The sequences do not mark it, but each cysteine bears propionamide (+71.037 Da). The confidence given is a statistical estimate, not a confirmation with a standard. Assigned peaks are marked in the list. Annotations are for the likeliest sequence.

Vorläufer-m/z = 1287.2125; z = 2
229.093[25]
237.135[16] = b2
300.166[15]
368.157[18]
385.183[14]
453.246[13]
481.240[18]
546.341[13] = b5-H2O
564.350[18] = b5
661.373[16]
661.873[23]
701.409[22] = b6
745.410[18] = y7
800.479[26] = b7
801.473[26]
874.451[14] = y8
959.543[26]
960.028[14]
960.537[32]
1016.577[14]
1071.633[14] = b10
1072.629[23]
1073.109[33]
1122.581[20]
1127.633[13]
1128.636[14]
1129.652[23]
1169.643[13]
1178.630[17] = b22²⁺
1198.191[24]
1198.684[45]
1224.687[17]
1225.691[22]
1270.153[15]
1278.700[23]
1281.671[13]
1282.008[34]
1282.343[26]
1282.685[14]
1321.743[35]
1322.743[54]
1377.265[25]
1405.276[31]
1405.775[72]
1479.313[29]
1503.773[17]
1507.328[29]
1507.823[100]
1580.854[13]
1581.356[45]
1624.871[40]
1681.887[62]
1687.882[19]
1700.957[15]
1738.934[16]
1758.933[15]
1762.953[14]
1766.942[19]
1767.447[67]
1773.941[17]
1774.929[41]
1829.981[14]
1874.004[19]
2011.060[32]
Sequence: HVITLHVSALTQTQAVEGEIDLAK, probability 90%
Elemental formula: C113H189N31O37
Monoisotopic mass: 2572.3861 Da
Mass error: +9.5 ppm
Bond coverage: 8 of 23
From protein: DNA replication licensing factor MCM5 (MCM5, P33992)
Location: 535-558
Protein's organism: Homo sapiens
Neutral mass: 2572.410 Da
Order not fixed by the main ion series: H1-V2, I3-L5, S8-L10, T11-V16, G18-L22, A23-K24

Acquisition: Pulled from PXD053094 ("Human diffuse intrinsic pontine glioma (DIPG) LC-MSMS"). The specimen is from Homo sapiens. The sample: material: anti-Flag immunoprecipitate from whole-cell lysate; extract: Flag affinity pull-down, SDS-PAGE gel bands. Protease used: trypsin. For these measurements the instrument was Q Exactive HF and fragmentation was done by HCD.